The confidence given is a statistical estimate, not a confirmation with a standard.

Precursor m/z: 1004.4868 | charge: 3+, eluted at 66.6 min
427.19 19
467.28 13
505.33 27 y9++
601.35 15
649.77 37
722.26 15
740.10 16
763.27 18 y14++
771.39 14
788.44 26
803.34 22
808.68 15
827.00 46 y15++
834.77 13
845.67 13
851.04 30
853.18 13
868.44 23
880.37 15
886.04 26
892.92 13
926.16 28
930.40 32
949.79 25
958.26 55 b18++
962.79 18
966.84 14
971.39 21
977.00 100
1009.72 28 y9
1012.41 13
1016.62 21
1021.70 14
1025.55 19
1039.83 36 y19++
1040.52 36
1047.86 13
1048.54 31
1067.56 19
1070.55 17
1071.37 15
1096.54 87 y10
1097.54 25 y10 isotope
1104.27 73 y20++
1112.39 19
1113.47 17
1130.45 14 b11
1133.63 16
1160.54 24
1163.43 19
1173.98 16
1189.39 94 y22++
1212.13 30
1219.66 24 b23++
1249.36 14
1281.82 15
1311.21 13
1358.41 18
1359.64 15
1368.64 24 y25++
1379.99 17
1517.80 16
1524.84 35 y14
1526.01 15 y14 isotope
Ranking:
* GM(ox)ADQDGLKPTIDKPSEDSPPLEMLGPR with an M+1 precursor [75%]
* GM(ox)ADQ(deam)DGLKPTIDKPSEDSPPLEMLGPR [10%]
Deamidation and a 13C precursor both add about 1 Da.
Taxon: Homo sapiens

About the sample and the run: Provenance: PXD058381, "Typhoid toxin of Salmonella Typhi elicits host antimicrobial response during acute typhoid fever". The biological material was derived from Homo sapiens. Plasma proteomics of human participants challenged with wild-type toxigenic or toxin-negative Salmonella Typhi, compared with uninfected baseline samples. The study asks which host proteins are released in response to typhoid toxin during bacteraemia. Plasma immunodepleted of 14 abundant proteins (MARS-14), acetone precipitated, S-Trap trypsin digestion; nanoLC (125 min gradient, C18) on Orbitrap Elite, label-free quantification with MaxQuant. Conditions of this sample: material: blood plasma, immunodepleted of 14 abundant proteins. The digesting enzyme was trypsin. Acquisition: CID on LTQ Orbitrap Elite. MS2 resolution: low (0.5 m/z tolerance).